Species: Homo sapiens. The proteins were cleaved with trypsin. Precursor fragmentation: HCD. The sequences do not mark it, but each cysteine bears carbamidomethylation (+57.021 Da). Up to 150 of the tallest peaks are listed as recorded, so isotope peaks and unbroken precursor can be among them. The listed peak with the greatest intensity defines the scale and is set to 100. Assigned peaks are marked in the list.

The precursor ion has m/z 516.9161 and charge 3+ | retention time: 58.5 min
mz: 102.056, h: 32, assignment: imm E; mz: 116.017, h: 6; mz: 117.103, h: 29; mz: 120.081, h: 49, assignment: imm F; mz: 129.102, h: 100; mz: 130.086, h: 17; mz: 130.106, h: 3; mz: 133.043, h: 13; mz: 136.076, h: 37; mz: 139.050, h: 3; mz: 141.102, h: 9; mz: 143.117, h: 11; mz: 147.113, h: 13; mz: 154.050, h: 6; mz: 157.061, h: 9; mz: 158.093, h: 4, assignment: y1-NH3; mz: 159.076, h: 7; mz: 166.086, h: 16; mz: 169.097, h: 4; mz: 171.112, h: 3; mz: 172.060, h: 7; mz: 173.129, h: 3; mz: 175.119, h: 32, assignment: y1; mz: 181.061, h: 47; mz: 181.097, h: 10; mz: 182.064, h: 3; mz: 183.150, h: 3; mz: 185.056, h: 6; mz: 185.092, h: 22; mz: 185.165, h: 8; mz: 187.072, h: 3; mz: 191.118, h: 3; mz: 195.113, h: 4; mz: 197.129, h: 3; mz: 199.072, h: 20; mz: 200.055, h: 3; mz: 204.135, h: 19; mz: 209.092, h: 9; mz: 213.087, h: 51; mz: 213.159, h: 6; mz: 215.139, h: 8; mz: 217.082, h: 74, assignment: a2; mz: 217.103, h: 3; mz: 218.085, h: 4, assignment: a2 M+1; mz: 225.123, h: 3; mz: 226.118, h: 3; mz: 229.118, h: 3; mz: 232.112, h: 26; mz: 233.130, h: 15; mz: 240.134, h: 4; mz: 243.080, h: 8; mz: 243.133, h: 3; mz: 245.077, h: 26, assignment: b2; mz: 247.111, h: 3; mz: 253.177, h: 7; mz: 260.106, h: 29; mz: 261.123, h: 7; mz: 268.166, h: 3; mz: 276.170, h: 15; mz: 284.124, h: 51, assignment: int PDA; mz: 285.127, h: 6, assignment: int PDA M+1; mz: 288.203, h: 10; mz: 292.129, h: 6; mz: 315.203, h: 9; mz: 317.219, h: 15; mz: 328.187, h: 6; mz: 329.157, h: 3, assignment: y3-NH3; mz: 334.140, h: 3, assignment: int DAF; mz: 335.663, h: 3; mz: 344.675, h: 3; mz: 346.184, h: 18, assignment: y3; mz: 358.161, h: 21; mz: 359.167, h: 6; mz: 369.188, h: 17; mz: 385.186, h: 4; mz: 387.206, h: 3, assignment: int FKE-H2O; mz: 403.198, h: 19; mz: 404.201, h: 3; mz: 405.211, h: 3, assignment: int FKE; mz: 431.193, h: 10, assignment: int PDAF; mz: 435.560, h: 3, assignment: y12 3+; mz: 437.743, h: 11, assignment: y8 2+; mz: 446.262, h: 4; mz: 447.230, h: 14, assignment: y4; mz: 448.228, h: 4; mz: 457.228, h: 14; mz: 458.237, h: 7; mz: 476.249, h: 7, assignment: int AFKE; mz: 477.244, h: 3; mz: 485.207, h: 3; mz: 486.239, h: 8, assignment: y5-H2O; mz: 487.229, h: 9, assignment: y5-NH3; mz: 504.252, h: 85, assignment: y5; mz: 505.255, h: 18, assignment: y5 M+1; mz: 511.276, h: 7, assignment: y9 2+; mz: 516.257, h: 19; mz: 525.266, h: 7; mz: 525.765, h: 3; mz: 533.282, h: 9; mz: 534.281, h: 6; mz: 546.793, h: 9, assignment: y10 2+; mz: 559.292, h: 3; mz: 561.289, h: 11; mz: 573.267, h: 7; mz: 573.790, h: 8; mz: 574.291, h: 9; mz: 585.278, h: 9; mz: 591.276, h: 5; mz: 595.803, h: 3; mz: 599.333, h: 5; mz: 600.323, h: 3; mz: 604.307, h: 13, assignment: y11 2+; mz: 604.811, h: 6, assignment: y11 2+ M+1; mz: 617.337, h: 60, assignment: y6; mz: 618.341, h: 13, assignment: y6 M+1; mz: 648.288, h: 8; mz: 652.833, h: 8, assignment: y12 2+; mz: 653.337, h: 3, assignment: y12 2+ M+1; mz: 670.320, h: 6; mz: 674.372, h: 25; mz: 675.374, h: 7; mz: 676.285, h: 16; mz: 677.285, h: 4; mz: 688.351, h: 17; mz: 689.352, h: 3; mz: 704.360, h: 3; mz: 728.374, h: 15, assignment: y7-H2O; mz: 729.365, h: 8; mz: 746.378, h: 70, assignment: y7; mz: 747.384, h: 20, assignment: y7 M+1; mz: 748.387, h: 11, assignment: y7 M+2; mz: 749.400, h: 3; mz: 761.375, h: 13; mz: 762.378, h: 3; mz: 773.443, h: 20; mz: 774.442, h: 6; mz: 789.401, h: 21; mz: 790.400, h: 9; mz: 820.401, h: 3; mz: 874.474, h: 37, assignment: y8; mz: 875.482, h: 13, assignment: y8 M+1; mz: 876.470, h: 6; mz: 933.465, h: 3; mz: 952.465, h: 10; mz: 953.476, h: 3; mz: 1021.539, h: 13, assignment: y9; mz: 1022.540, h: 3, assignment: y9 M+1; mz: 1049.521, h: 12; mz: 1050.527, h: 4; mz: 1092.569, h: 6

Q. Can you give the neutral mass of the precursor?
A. That works out to 1547.726 Da: (m/z − 1.00728) × 3.

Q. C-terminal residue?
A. Arginine, R.

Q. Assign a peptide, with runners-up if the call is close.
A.
  DEPDAFKELGTGNR | 0.99